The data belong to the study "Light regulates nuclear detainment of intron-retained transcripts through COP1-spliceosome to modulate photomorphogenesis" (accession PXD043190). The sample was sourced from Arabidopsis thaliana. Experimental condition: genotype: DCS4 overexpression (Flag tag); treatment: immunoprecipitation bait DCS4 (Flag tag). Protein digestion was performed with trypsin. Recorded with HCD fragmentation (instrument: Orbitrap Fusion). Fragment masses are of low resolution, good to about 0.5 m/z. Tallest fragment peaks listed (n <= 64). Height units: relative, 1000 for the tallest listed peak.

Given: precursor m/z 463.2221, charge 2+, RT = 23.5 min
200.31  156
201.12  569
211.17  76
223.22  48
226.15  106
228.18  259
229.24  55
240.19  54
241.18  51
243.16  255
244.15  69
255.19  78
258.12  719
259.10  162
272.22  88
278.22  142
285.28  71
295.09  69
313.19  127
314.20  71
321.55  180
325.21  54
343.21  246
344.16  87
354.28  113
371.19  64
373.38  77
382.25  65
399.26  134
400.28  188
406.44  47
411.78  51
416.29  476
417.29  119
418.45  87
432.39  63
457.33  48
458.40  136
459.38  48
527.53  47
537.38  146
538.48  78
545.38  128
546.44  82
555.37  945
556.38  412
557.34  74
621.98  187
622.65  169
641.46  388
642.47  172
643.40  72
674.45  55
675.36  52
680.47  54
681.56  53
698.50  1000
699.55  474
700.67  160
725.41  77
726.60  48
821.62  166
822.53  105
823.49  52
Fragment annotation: y2 (243.16); y4 (458.40); y5²⁺ (278.22); y7 (725.41); b2 (201.12); b3 (258.12); y2-NH3 (226.15); b3-H2O (240.19); b6-H2O or y5-H2O (537.38); y5 or b6 (555.37); y4 iso1 (459.38); y7 iso1 (726.60)
Best candidate: AEGIPSQSH
Conf.: very strong, 98%
Modifications: none; Formula: C38H60N12O15; Share of listed intensity explained: 30%; Measured neutral mass: 924.430 Da; Order taken from the database: A1-E2, S6-Q7, S8-H9